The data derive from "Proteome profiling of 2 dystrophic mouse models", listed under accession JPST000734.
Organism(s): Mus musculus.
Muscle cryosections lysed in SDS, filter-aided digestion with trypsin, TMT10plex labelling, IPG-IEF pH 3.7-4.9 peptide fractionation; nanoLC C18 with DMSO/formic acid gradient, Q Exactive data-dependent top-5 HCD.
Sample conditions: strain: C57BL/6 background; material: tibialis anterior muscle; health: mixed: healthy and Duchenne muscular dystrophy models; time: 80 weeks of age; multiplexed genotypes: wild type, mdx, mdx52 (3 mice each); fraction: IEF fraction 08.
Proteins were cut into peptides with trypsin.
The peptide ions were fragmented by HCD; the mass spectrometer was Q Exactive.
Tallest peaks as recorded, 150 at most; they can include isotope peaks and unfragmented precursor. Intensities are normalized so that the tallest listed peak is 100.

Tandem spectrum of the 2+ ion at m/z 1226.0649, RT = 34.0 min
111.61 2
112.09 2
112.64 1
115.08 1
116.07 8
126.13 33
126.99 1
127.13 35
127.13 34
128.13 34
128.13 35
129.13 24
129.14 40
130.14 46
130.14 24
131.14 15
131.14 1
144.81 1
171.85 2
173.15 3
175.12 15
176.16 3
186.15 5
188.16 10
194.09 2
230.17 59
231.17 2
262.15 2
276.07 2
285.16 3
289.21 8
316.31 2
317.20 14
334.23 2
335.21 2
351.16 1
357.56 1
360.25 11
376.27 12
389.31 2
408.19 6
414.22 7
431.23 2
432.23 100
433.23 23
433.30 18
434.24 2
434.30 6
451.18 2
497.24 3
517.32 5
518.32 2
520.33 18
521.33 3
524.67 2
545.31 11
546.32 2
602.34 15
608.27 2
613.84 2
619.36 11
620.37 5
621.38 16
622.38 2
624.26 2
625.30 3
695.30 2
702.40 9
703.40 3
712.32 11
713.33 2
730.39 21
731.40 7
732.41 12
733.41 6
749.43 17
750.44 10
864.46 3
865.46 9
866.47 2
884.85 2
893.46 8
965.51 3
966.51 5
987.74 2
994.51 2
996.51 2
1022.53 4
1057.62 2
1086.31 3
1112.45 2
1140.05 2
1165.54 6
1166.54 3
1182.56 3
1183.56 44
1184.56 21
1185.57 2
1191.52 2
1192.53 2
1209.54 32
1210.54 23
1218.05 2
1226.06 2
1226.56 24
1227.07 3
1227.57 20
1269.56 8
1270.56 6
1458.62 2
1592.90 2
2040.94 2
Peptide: [+229.1629]-SDIGQYTC[+57.0215]DC[+57.0215]GTDQTSGK[+229.1629] (99%)
Monoisotopic mass: 2450.1095 Da
Error: +2.3 ppm
Backbone bonds with an ion: 16 of 17
Observed mass: 2450.115 Da
Order not shown by the fragments: C8-D9
Marked peaks: y1 (376.27), y2 (433.30), y3 (520.33), y4 (621.38), y5 (749.43), y6 (864.46), y7 (965.51), y8 (1022.53), y9 (1182.56), b1 (317.20), b2 (432.23), b3 (545.31), b4 (602.34), b5 (730.39), b6 (893.46), b7 (994.51), b9 (1269.56), y5-NH3 (732.41), y9-NH3 (1165.54), b2-H2O (414.22), a1 (289.21), a3 (517.32), a5 (702.40), a6 (865.46), a7 (966.51), prec++ (1226.06), internal C[+57.0215]D (276.07), intact tag (230.17), reporter (126.13), reporter (127.13), reporter (127.13), reporter (128.13), reporter (128.13), reporter (129.13), reporter (129.14), reporter (130.14), reporter (130.14), reporter (131.14), reporter (131.14), intact tag iso1 (231.17), b2 iso1 (433.23), b2 iso2 (434.24), y2 iso1 (434.30), a3 iso1 (518.32), y3 iso1 (521.33), b3 iso1 (546.32), y4 iso1 (622.38), a5 iso1 (703.40), b5 iso1 (731.40), y5-NH3 iso1 (733.41), y5 iso1 (750.44), a6 iso1 (866.47), y9-NH3 iso1 (1166.54), b9 iso1 (1270.56)